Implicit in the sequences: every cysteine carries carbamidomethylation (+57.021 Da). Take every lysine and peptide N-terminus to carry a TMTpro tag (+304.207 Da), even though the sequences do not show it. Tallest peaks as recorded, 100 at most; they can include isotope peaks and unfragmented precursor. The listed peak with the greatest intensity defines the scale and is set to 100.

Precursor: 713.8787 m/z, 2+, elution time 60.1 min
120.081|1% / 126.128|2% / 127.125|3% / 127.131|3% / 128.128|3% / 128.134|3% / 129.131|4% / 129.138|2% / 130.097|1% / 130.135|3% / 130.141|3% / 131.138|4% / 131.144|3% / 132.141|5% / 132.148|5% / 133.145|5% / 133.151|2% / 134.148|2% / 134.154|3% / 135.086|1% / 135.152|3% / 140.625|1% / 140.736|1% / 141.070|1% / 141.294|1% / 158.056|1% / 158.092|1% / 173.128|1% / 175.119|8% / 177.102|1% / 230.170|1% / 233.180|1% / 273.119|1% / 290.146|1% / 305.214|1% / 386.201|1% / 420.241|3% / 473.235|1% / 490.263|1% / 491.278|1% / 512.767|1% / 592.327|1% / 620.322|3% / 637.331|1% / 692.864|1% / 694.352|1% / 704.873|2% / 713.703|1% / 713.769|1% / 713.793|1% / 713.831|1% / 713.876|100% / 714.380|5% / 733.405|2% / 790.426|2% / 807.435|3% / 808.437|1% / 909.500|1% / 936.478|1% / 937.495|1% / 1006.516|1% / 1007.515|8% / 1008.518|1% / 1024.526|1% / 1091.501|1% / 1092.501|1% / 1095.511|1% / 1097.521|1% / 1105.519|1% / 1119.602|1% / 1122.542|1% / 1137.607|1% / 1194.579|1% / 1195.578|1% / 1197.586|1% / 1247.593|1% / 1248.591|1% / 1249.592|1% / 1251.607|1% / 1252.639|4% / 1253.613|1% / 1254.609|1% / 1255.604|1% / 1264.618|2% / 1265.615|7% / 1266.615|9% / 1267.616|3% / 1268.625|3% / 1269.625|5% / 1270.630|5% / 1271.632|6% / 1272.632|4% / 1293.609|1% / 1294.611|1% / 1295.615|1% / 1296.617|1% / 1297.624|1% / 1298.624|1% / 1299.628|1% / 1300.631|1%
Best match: DAEIGFSLDR (0.99)
Modifications: only the fixed ones
Formula: C56[13C]7H100N14[15N]2O21
Calculated monoisotopic mass: 1425.7424 Da
Taxon: Mus musculus
Precursor neutral mass: 1425.743 Da
Residues whose order the peaks leave open: none
Ions assigned:
175.119	y1
290.146	y2
490.263	y4
637.331	y5
694.352	y6
807.435	y7
936.478	y8
1007.515	y9
420.241	b1
491.278	b2
620.322	b3
733.405	b4
790.426	b5
937.495	b6
1024.526	b7
1137.607	b8
1252.639	b9
158.092	y1-NH3
273.119	y2-NH3
386.201	y3-NH3
473.235	y4-NH3
1006.516	b7-H2O
1119.602	b8-H2O
592.327	a3
909.500	a6
704.873	prec-H2O^2
713.876	prec^2
120.081	immonium F
305.214	whole tag
126.128	reporter
127.125	reporter
127.131	reporter
128.128	reporter
128.134	reporter
129.131	reporter
129.138	reporter
130.135	reporter
130.141	reporter
131.138	reporter
131.144	reporter
132.141	reporter
132.148	reporter
133.145	reporter
133.151	reporter
134.148	reporter
134.154	reporter
135.152	reporter
714.380	prec^2+i
808.437	y7+i
1008.518	y9+i

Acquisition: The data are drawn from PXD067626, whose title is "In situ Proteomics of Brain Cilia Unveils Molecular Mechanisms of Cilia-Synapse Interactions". Sample from Mus musculus. Sample conditions: extract: streptavidin-enriched biotinylated proteins; fraction: fraction 3. The proteins had been digested by trypsin. MS2 fragmentation method: HCD.